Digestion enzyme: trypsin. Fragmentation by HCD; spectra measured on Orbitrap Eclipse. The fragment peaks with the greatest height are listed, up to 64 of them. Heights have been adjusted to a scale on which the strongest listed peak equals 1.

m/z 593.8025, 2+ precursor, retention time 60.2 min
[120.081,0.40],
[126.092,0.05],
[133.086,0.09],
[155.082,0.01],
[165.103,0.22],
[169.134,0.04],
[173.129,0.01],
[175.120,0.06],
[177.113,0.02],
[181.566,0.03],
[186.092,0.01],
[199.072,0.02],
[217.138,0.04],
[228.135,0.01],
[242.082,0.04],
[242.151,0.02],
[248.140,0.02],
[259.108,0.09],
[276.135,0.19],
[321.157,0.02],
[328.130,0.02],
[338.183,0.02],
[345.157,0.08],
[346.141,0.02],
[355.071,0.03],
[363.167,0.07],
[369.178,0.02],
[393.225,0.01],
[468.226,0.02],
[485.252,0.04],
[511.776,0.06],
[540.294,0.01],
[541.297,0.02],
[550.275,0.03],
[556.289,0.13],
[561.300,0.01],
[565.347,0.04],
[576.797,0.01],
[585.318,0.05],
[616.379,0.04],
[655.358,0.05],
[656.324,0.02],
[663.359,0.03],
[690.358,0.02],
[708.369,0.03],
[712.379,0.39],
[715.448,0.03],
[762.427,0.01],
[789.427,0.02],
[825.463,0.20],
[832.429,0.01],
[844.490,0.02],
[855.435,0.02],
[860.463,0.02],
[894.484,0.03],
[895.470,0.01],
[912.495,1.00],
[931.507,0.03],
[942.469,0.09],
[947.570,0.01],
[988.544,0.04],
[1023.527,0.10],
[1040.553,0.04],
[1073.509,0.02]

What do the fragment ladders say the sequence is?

Precursor (2+) at m/z 593.8025: neutral mass 1185.590 Da.

y series, read from the C-terminus, beginning at water plus a proton (19.018):
y1 175.120: +156.102 = R
y ion 561.300: +386.180 = an unresolved gap
y ion 708.369: +147.069 = F
y ion 855.435: +147.066 = F
y ion 942.469: +87.034 = S
y ion 1073.509: +131.040 = M
Final y -> MH+: 113.09 = L/I

What the steps support is LMSFF(386.180 Da)R; they leave the rest open. I and L are not distinguished.

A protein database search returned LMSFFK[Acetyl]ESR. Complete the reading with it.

Gap 386.180 -> K[Acetyl]ES (386.180)
The peptide's calculated mass is 1185.585 Da.

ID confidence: 0.99
Peak assignments: 175.12 [y1] | 561.30 [y4] | 708.37 [y5] | 855.44 [y6] | 942.47 [y7] | 1073.51 [y8] | 690.36 [y5-H2O] | 217.14 [a2] | 120.08 [F immonium] | 126.09 [K(ac)-NH3 immonium]